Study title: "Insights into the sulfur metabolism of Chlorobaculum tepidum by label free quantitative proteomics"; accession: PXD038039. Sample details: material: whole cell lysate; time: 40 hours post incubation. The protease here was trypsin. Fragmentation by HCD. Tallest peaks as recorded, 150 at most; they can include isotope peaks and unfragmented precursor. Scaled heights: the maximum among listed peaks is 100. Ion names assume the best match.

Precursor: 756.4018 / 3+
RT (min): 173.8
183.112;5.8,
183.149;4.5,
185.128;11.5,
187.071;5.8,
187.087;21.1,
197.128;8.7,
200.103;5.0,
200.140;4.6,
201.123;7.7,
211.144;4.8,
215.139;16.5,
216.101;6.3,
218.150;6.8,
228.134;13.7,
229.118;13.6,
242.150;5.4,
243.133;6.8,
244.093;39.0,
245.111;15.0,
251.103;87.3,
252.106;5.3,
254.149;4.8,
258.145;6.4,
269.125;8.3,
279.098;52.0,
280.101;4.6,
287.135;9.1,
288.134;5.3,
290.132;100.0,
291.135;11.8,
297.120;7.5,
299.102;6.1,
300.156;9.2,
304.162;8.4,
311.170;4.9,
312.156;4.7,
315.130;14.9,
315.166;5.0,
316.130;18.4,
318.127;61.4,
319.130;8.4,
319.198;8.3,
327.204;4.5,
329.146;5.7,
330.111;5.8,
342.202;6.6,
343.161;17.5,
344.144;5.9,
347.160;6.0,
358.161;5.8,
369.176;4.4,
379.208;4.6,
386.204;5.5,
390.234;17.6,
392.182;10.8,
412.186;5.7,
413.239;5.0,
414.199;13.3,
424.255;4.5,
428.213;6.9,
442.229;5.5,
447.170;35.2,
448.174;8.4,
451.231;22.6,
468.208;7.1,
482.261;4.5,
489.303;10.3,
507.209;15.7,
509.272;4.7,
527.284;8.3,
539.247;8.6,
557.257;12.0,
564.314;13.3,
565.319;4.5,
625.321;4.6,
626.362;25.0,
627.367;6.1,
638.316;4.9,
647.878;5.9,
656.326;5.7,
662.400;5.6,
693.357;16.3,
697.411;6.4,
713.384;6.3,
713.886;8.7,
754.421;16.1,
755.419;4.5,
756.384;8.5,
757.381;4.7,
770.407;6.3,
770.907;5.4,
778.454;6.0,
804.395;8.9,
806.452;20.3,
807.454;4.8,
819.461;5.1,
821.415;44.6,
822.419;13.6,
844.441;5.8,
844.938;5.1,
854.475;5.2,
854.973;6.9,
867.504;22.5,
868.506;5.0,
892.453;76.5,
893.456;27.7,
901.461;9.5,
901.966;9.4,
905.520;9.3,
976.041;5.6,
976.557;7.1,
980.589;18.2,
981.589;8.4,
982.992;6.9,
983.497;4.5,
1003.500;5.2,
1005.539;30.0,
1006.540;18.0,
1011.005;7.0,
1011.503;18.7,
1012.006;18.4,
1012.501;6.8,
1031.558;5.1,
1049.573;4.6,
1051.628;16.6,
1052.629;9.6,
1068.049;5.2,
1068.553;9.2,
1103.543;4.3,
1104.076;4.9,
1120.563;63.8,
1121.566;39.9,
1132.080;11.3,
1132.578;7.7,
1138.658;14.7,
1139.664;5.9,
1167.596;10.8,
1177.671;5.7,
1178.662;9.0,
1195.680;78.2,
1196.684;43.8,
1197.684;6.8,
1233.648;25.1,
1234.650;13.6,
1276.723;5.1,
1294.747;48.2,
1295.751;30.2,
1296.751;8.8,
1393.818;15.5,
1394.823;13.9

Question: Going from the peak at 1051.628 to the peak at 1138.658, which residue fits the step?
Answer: The step is 87.030; serine (S) has residue mass 87.032 and matches it.

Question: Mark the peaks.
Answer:
218.150 → y2 +AK
319.198 → y3 +T
390.234 → y4 +A
489.303 → y5 +V
626.362 → y6 +H
754.421 → y7 +Q
867.504 → y8 +L
980.589 → y9 +L
1051.628 → y10 +A
1138.658 → y11 +S
1195.680 → y12 +G
1294.747 → y13 +V
647.878 → y13^2
1393.818 → y14 +V
697.411 → y14^2
854.475 → y18^2
318.127 → b2 +MW
447.170 → b3 +E
200.140 → y2-H2O
201.123 → y2-NH3
1177.671 → y12-H2O
1178.662 → y12-NH3
290.132 → a2
228.134 → GAV internal
244.093 → ADG internal
300.156 → LAD internal
315.130 → ADGA internal
315.166 → VGSA internal
327.204 → GAVV internal
343.161 → DGAV internal
379.208 → LQH internal
291.135 → a2 isotope
319.130 → b2 isotope
448.174 → b3 isotope
627.367 → y6 isotope
755.419 → y7 isotope
854.973 → y18^2 isotope
868.506 → y8 isotope
981.589 → y9 isotope
1052.629 → y10 isotope
1139.664 → y11 isotope
1196.684 → y12 isotope
1197.684 → y12 2nd isotope
1295.751 → y13 isotope
1296.751 → y13 2nd isotope
1394.823 → y14 isotope

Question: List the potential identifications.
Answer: MWELADGAVVGSALLQHVATAK (99%)
Probable second peptide in the scan: DYLDLAQEIFER, 2+, precursor 756.37. Ions: b2 279.098, y2 304.162, b3 392.182, y3 451.231, b4 507.209, y4 564.314, y5 693.357, y6 821.415, y7 892.453, y8 1005.539, y9 1120.563, y10 1233.648